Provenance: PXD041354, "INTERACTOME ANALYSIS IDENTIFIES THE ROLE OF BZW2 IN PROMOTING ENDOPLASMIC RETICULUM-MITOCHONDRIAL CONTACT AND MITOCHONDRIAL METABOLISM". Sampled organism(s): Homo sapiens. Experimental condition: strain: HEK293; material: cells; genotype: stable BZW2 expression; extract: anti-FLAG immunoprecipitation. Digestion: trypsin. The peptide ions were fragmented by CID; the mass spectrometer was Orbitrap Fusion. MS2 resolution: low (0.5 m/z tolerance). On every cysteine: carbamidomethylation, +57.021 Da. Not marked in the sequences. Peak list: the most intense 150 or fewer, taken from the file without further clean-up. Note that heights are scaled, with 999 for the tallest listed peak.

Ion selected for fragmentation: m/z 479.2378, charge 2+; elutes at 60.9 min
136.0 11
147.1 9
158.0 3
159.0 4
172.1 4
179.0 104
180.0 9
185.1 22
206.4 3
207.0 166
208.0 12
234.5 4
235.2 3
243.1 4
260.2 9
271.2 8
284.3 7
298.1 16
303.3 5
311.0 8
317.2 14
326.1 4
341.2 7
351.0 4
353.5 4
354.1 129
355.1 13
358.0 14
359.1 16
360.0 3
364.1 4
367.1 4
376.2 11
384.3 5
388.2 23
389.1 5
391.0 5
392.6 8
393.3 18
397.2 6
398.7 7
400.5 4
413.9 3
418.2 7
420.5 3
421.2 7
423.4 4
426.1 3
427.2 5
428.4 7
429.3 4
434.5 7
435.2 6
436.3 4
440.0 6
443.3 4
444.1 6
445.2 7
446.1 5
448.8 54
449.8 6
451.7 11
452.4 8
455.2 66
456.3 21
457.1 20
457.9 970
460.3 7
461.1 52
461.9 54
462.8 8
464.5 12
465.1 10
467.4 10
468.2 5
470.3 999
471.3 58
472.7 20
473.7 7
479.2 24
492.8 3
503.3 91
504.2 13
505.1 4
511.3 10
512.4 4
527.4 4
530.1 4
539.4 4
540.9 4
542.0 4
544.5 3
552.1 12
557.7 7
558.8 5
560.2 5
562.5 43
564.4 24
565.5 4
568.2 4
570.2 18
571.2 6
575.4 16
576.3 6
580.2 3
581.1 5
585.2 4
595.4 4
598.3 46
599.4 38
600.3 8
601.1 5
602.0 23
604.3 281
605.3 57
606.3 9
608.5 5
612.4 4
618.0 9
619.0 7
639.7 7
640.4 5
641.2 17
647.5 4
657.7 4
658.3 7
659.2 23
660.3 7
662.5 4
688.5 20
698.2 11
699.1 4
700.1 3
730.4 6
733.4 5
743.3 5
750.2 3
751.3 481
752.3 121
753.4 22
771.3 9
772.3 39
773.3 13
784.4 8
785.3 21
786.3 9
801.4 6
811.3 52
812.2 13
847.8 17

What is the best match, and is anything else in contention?
#1 [Carbamyl]-YFTDAGLK: 90%

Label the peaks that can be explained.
{"179.0": "a1", "207.0": "b1", "354.1": "b2", "355.1": "b2 iso1", "388.2": "y4", "389.1": "y4 iso1", "455.2": "b3", "456.3": "b3 iso1", "470.3": "prec-H2O^2", "503.3": "y5", "504.2": "y5 iso1", "604.3": "y6", "605.3": "y6 iso1", "751.3": "y7", "752.3": "y7 iso1", "811.3": "b7", "812.2": "b7 iso1"}

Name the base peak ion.
The peak at m/z 470.3 is the ion prec-H2O^2, which here means the whole peptide after loss of water.

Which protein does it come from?
eIF5-mimic protein 1 (BZW2, Q9Y6E2), residues 233 to 240.

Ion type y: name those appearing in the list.
y4, y5, y6 and y7.